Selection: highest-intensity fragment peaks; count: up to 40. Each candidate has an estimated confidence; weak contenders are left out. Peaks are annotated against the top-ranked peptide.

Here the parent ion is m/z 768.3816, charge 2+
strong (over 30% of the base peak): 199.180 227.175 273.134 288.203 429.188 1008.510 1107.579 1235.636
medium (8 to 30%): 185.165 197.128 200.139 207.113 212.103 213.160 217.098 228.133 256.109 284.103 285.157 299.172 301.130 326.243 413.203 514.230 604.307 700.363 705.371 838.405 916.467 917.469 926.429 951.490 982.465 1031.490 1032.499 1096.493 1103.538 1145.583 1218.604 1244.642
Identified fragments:
288.20,y2 +LR
838.41,y7
951.49,y8 +L
1008.51,y9 +G
1107.58,y10 +V
1235.64,y11 +Q
301.13,b2 +NW
429.19,b3 +Q
1218.60,y11-NH3
284.10,b2-NH3
273.13,a2
200.14,internal QV-CO
228.13,internal QV
285.16,internal QVG
Candidate: NWQVGLNTGYDLR 99%
Modifications: none
Elemental formula: C68H102N20O21
Calculated mass: 1534.7528 Da
Mass error: -2.7 ppm
Matched intensity: 53%
Bonds covered: 6 of 12
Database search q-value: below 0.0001
Source protein: LPS-assembly protein LptD central domain-containing protein (CT0523, Q8KF09)
Position in protein: 890-902
Species: Chlorobaculum tepidum
Residues whose order the peaks leave open: N1-W2, N7-D11, L12-R13

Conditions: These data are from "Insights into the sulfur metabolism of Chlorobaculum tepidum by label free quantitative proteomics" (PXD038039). Material from Chlorobaculum tepidum TLS was analysed. Sample conditions: material: whole cell lysate; time: 20 hours post incubation. The proteins were cleaved with trypsin. Fragmented using HCD.